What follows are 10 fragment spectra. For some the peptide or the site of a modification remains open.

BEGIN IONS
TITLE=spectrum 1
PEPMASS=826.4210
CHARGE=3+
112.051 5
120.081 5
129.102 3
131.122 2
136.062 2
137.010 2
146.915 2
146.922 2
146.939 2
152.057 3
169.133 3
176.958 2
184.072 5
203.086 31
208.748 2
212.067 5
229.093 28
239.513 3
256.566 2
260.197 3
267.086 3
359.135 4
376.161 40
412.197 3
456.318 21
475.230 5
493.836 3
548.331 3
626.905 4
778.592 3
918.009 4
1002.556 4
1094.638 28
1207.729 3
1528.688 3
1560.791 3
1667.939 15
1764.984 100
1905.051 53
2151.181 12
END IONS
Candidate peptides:
- NNFVAS(ph)PPPEHLPGLEEIPVLK	high
Elemental formula: C111H174N27O35P
Explained intensity: 77%
Backbone bonds with an ion: 9 of 21
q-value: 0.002
Explained peaks: immonium F (120.081), y1-H2O+ (129.102), b2-NH3+ (212.067), b2+ (229.093), y2+ (260.197), b3-NH3+ (359.135), b3+ (376.161), y4+ (456.318), b4+ (475.230), y19-H3PO4++ (1002.556), y10+ (1094.638), y11+ (1207.729), y15+ (1667.939), y16+ (1764.984), y18-H3PO4+ (1905.051), y20-H3PO4+ (2151.181)

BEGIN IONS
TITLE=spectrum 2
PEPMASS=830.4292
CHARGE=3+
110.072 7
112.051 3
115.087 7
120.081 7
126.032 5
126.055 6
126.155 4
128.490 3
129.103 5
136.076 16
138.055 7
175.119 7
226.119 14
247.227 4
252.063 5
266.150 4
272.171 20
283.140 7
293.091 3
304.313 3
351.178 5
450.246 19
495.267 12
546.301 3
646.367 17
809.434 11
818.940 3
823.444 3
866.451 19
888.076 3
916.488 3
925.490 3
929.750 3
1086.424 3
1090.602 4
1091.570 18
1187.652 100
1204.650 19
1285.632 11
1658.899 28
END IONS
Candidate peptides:
- HGGVVPVYGPQLPPAVSQLPGS(ph)PR	high
- HGGVVPVYGPQLPPAVS(ph)QLPGSPR	very low
Elemental formula: C110H174N31O33P
Explained intensity: 74%
Backbone bonds with an ion: 9 of 23
Explained peaks for the leading candidate: immonium H (110.072), immonium Y (136.076), y1+ (175.119), int(PQ) (226.119), int(PPA) (266.150), y2+ (272.171), int(GPQ) (283.140), b4+ (351.178), b5+ (450.246), y5-H3PO4+ (495.267), b7+ (646.367), b8+ (809.434), y8-H3PO4+ (823.444), b9+ (866.451), y11-H3PO4+ (1090.602), b11+ (1091.570), y12-H3PO4+ (1187.652), b12+ (1204.650), y12+ (1285.632)

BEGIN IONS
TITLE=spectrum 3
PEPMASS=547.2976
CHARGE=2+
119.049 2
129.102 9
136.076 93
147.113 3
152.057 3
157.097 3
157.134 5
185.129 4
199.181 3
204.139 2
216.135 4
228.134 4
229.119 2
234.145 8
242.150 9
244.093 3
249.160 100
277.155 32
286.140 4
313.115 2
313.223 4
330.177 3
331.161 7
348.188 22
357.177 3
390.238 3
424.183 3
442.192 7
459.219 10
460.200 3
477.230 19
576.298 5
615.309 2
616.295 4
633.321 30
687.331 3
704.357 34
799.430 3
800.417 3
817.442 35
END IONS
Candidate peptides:
- YLLELNNSK	high
Elemental formula: C49H80N12O16
Explained intensity: 74%
Backbone bonds with an ion: 5 of 8
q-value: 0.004
Explained peaks: y1-H2O+ (129.102), immonium Y (136.076), y1+ (147.113), y2-H2O+ (216.135), int(LN) (228.134), y2+ (234.145), a2+ (249.160), b2+ (277.155), y3-H2O+ (330.177), y3-NH3+ (331.161), y3+ (348.188), int(ELN) (357.177), b3+ (390.238), y6-NH3+ (687.331), y6+ (704.357), y7-H2O+ (799.430), y7-NH3+ (800.417), y7+ (817.442)

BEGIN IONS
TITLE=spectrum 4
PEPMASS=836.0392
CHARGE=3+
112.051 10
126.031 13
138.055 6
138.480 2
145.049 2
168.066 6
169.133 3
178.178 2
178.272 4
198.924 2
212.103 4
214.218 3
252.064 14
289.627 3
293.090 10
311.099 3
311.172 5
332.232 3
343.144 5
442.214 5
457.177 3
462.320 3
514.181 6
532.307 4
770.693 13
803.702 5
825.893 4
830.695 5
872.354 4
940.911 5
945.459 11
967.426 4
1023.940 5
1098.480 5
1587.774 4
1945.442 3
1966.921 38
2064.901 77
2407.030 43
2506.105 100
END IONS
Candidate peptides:
- VPNMPSPDNSARQS(ph)PSNDNALSK	moderate
- VPNMPSPDNS(ph)ARQSPSNDNALSK	very low
Explained peaks for the leading candidate: a2+ (169.133), int(PN) (212.103), b3+ (311.172), int(PNM) (343.144), b4+ (442.214), y5+ (532.307), y17++ (940.911), y9+ (945.459), y19-H2O++ (1023.940), y20++ (1098.480), y19-H3PO4+ (1966.921), y19+ (2064.901), y22+ (2407.030), precursor+ (2506.105)

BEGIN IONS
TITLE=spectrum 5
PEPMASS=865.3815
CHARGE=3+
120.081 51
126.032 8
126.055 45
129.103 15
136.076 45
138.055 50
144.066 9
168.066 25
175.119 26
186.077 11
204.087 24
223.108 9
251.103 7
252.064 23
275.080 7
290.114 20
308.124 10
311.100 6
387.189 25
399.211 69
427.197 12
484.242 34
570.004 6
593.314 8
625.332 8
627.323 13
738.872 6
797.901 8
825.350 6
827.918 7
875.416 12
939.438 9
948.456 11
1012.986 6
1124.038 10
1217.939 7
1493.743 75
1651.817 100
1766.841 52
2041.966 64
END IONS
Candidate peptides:
- YSGFFQDGTPLTGSRAS(ph)DLDHSR	very low
- YSGFFQDGTPLTGS(ph)RASDLDHSR	very low
- YSGFFQDGTPLT(ph)GSRASDLDHSR	very low
- YSGFFQDGT(ph)PLTGSRASDLDHSR	very low
Explained peaks for the leading candidate: immonium F (120.081), immonium Y (136.076), y1+ (175.119), a2+ (223.108), b2+ (251.103), b3-H2O+ (290.114), b3+ (308.124), y3+ (399.211), y5+ (627.323), y15-H3PO4++ (797.901), y14-H3PO4+ (1493.743), y16-H3PO4+ (1651.817), y17-H3PO4+ (1766.841), y19-H3PO4+ (2041.966)

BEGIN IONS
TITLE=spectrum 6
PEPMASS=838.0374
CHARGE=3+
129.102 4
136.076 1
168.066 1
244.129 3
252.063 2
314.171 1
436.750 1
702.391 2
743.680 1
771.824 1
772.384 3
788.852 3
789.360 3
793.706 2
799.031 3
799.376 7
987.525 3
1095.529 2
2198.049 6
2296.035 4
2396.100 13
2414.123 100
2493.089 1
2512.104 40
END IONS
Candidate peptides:
- TDGRVEFSYSS(ph)TDDAVDKGQVR	very low
- TDGRVEFSYS(ph)STDDAVDKGQVR	very low
- TDGRVEFS(ph)YSSTDDAVDKGQVR	very low
- TDGRVEFSYSST(ph)DDAVDKGQVR	very low
Explained peaks for the leading candidate: immonium Y (136.076), y8++ (436.750), y6+ (702.391), b14-H3PO4++ (771.824), y9+ (987.525), y20-H3PO4+ (2198.049), y20+ (2296.035), precursor+ (2512.104)

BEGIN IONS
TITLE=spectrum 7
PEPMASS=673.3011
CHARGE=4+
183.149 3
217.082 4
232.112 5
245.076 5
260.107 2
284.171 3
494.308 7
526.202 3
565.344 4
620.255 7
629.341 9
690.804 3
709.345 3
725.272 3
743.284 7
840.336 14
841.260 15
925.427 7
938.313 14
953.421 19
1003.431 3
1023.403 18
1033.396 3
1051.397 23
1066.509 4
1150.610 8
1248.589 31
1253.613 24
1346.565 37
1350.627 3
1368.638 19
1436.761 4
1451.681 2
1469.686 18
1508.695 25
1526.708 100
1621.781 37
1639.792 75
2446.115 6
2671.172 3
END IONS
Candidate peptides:
- DEGKES(ph)DPILGTDGSGDDEKAPLHK	high
Elemental formula: C108H173N30O48P
Explained intensity: 78%
Backbone bonds with an ion: 11 of 24
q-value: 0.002
Explained peaks: a2+ (217.082), b2+ (245.076), y2+ (284.171), y4+ (494.308), b9++ (526.202), y5+ (565.344), b7-H3PO4+ (743.284), b8-H3PO4+ (840.336), b7+ (841.260), b8+ (938.313), b9-H3PO4+ (953.421), a9+ (1023.403), b9-H2O+ (1033.396), b9+ (1051.397), b10-H3PO4+ (1066.509), y12+ (1253.613), y13-H2O+ (1350.627), y13+ (1368.638), y14-H2O+ (1451.681), y14+ (1469.686), y15-H2O+ (1508.695), y15+ (1526.708), y16-H2O+ (1621.781), y16+ (1639.792), y23+ (2446.115)

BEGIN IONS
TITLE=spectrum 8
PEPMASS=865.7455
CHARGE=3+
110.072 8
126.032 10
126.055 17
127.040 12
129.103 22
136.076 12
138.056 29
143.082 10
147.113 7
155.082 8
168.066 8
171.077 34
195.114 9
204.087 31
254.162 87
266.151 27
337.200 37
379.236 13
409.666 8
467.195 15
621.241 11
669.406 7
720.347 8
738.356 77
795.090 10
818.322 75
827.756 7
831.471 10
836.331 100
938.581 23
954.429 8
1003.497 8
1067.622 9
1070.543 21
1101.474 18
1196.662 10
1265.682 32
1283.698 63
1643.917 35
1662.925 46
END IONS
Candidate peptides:
- RPT(ph)GESQPPAISEEGLVRPS(ph)SIK	low
- RPT(ph)GESQPPAISEEGLVRPSS(ph)IK	low
Explained peaks for the leading candidate: y1-H2O+ (129.103), y1+ (147.113), int(PP) (195.114), b2+ (254.162), int(PPA) (266.151), b3-H3PO4+ (337.200), int(PPAI) (379.236), b7-H2O++ (409.666), b8++ (467.195), b5+ (621.241), y6-H3PO4+ (669.406), b7-H3PO4+ (738.356), b7-H2O+ (818.322), y16-H3PO4++ (831.471), b7+ (836.331), y9-H3PO4+ (938.581), b10-H3PO4+ (1003.497), y10-H3PO4+ (1067.622), b10+ (1101.474), y11-H3PO4+ (1196.662), y12-H3PO4+ (1283.698)

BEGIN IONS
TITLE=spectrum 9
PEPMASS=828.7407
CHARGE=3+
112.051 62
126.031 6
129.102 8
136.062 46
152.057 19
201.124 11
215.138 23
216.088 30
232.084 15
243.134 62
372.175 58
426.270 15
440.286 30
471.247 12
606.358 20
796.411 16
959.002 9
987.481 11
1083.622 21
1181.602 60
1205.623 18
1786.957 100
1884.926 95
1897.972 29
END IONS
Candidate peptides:
- LEEVEPVKT(ph)PTPPPPSVS(ph)PPVK	moderate
- LEEVEPVKTPT(ph)PPPPSVS(ph)PPVK	very low
- LEEVEPVKT(ph)PTPPPPS(ph)VSPPVK	very low
Explained peaks for the leading candidate: y1-H2O+ (129.102), a2+ (215.138), b2+ (243.134), b3+ (372.175), y4+ (440.286), b4+ (471.247), b7+ (796.411), y9+ (987.481), y11-H3PO4+ (1083.622), y11+ (1181.602), b11-H3PO4+ (1205.623), y17-H3PO4+ (1786.957), y17+ (1884.926)

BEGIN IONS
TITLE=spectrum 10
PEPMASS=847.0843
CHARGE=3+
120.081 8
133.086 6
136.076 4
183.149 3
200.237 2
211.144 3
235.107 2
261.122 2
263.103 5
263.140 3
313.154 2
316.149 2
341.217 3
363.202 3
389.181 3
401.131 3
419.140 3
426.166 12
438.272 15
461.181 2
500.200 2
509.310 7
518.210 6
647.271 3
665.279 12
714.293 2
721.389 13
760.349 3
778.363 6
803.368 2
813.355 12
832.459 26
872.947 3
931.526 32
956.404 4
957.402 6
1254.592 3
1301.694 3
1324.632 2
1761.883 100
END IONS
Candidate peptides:
- DSSEVFIPPVS(ph)PSSVPLPDAPPPK	moderate
- DSSEVFIPPVSPSS(ph)VPLPDAPPPK	very low
Explained peaks for the leading candidate: immonium F (120.081), int(IP-CO) (183.149), int(IP) (211.144), int(SEV) (316.149), y3+ (341.217), int(APPP) (363.202), b4-H2O+ (401.131), b4+ (419.140), y4+ (438.272), int(PPVS(ph)) (461.181), b5-H2O+ (500.200), y5+ (509.310), b5+ (518.210), b6-H2O+ (647.271), b6+ (665.279), y7+ (721.389), b7-H2O+ (760.349), b7+ (778.363), y17-H3PO4++ (832.459), y9+ (931.526), b13-H3PO4+ (1324.632), y17+ (1761.883)

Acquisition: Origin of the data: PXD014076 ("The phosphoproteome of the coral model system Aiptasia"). The biological material was derived from Exaiptasia diaphana. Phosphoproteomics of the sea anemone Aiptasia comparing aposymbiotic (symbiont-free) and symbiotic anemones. The peptides come from proteins digested with trypsin. Peaks come from MaxQuant's processed lists, in which most multiply charged fragments are given as 1+.